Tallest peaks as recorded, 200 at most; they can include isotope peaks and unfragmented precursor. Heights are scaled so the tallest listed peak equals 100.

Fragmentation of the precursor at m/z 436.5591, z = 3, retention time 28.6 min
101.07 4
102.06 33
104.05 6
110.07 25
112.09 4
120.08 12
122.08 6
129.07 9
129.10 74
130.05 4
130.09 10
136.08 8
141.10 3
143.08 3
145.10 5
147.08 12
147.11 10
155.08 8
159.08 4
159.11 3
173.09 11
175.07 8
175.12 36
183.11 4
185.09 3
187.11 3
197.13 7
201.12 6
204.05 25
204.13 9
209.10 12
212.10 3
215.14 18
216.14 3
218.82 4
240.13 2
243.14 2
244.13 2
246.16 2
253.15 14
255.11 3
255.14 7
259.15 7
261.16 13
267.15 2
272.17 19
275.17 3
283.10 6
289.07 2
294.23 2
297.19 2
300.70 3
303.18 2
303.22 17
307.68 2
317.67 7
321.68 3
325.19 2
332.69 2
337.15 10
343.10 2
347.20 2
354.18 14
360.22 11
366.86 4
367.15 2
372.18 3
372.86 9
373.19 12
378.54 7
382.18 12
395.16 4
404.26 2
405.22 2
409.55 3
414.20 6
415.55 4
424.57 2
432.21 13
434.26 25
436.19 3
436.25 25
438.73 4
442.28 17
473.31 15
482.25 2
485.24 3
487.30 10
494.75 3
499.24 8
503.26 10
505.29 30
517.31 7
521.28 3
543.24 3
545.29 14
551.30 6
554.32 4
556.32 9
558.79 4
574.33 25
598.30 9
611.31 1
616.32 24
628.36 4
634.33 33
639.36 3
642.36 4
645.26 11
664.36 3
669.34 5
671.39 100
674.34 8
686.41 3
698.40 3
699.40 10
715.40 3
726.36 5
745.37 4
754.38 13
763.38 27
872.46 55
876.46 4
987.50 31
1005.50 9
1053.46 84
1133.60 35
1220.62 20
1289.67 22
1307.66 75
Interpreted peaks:
ion	m/z
y(1)	175.12
y(2)	303.22
y(3)	434.26
y(4)	505.29
y(4)^2	253.15
y(5)	634.33
y(5)^2	317.67
y(6)	763.38
y(7)	876.46
y(7)^2	438.73
y(8)	1005.50
y(8)^2	503.26
y(9)	1133.60
y(9)^3	378.54
y(10)	1220.62
b(2)	175.07
b(4)	432.21
b(5)	545.29
b(6)	674.34
y(5)-18	616.32
y(6)-18	745.37
y(6)-18^2	373.19
y(8)-18	987.50
y(9)-17^2	558.79
b(3)-18^2	143.08
b(4)-18	414.20
a(2)	147.08
a(3)	275.17
precursor	1307.66
imm(E)	102.06
imm(M)	104.05
imm(R-17)	112.09
Ranked matches:
#1 SSKEIEEAMKR (near certain)
Modifications: none | Formula: C53H94N16O20S | Calculated mass: 1306.6551 Da | Intensity explained: 36% | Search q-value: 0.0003 | Source protein: Serine/arginine-rich splicing factor 11 (SRSF11, Q05519) | Taxon: Homo sapiens | Neutral mass: 1306.655 Da | Order taken from the database: none

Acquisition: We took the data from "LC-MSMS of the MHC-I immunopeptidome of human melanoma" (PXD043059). The biological source of the sample is Homo sapiens. Sample conditions: extract: MHC class I immunoprecipitated peptides. The workflow contained no protease digestion step. Spectrometer: orbitrap.